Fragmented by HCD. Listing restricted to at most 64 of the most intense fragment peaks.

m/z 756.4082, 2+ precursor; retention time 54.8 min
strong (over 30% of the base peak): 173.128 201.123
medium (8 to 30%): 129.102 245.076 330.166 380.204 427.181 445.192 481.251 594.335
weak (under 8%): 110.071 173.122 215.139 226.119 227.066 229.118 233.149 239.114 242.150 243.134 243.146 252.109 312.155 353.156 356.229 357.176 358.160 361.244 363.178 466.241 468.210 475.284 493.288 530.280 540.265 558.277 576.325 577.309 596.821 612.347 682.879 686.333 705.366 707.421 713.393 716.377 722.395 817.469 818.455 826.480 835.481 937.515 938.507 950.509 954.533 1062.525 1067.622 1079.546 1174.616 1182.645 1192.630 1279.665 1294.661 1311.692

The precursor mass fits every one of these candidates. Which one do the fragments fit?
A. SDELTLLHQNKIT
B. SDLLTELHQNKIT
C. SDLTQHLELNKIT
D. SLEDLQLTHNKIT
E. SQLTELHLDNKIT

D
Matched b and y ions stand at 6 for A, 5 for B, 4 for C, 16 for D and 4 for E.

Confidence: 99%
Peak labels: 173.128: a2, 201.123: b2, 445.192: b4, 594.335: y5-H2O, 481.251: int(THNK), 380.204: int(HNK), 330.166: b3, 245.076: int(ED), 427.181: b4-H2O, 243.146: int(NK), 1182.645: y10, 713.393: y6, 612.347: y5, 358.160: int(LED), 239.114: int(TH), 558.277: b5, 356.229: int(NKI), 530.280: a5, 242.150: int(LQ), 252.109: int(HN), 1311.692: y11, 475.284: y4, 353.156: int(THN), 466.241: int(LTHN), 826.480: y7, 357.176: int(DLQ), 1279.665: b11, 540.265: b5-H2O, 361.244: y3, 1067.622: y9, 937.515: y8-NH3, 312.155: b3-H2O, 233.149: y2, 227.066: int(ED-H2O), 229.118: int(DL), 493.288: int(HNKI), 1294.661: y11-NH3, 954.533: y8, 110.071: immonium H, 215.139: y2-H2O, 243.134: int(LE), 686.333: b6